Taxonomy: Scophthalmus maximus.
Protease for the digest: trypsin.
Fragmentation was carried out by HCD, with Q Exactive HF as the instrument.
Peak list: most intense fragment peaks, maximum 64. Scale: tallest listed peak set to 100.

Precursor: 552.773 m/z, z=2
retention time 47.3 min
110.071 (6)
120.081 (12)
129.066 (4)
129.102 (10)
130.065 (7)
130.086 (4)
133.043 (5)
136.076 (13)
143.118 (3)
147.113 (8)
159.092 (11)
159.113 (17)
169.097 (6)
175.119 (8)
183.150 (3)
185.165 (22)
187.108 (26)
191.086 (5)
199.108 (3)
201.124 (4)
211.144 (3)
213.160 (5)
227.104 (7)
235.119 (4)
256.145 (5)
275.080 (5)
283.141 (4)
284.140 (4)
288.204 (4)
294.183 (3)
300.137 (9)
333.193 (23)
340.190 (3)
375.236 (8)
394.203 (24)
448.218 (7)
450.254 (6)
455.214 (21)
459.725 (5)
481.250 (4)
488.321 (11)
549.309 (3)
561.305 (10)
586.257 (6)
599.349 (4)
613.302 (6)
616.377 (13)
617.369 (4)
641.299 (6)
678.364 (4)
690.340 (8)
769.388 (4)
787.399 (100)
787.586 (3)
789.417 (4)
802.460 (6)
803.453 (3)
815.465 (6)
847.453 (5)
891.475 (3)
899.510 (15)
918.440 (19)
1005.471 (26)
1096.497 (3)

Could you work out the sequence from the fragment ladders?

The neutral mass of the precursor (m/z 552.773, 2+) is 1103.531 Da.

y ladder, read from the C-terminal end, beginning with water plus a proton (19.018):
y1 147.113: +128.095 = K
y2 333.193: +186.080 = W
y3 448.218: +115.025 = D
y4 561.305: +113.087 = L/I
y5 690.340: +129.035 = E
y6 787.399: +97.059 = P
y7 918.440: +131.041 = M
y8 1005.471: +87.031 = S
From the last y ion to the intact peptide (MH+): 99.07 = V

VSMPELDWK is the matched peptide, and its calculated mass is 1103.532 Da. The ladders do not distinguish L from I.

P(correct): 0.99
Peak assignments:
- y1-H2O, 129.102
- y1-NH3, 130.086
- y1, 147.113
- Imm-W, 159.092
- a2, 159.113
- b2-H2O, 169.097
- b2, 187.108
- internal PE-CO, 199.108
- internal PE, 227.104
- b3-H2O, 300.137
- y2, 333.193
- internal PEL, 340.190
- y6++, 394.203
- y3, 448.218
- internal PELD, 455.214
- y7++, 459.725
- y4, 561.305
- y5, 690.340
- y6-H2O, 769.388
- y6, 787.399
- y7, 918.440
- y8, 1005.471